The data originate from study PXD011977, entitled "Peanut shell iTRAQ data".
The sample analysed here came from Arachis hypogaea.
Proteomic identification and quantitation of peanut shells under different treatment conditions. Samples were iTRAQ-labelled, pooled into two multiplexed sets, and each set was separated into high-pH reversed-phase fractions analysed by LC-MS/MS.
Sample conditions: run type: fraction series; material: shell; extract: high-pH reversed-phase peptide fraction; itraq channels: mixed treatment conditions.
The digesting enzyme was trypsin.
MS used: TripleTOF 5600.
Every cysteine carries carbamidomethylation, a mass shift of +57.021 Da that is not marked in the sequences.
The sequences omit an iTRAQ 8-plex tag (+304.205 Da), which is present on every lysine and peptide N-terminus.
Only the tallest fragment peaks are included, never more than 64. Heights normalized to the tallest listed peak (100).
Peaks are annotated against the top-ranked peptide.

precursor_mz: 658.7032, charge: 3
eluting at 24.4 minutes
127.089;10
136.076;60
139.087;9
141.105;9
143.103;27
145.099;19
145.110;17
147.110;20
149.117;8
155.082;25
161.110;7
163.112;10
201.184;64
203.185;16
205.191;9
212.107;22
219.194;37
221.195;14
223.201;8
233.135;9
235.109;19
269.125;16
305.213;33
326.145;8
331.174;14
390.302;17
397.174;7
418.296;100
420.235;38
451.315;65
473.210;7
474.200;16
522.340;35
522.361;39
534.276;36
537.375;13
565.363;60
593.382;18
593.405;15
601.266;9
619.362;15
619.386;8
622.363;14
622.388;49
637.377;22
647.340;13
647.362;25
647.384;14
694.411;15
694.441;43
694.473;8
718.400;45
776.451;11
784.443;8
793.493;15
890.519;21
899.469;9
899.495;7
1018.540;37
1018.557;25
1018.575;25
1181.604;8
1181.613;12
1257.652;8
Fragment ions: 451.315 is y1; 522.361 is y2; 593.382 is y3; 694.441 is y4; 793.493 is y5; 418.296 is b1; 565.363 is b2; 622.388 is b3; 776.451 is b5; 890.519 is b6; 1018.557 is b7; 1181.613 is b8; 390.302 is a1; 537.375 is a2; 269.125 is PGN internal; 326.145 is GPGN internal; 136.076 is imm Y; 305.213 is cleaved tag
Possible sequences:
- IFGPGNQYVTAAK 0.99
PTMs: only the fixed ones
Molecular formula: C77[13C]14H144N22[15N]2O24
Precursor error: -16.1 ppm
Bonds covered: 11 of 12
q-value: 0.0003
Precursor neutral mass: 1973.088 Da
Order not shown by the fragments: P4-G5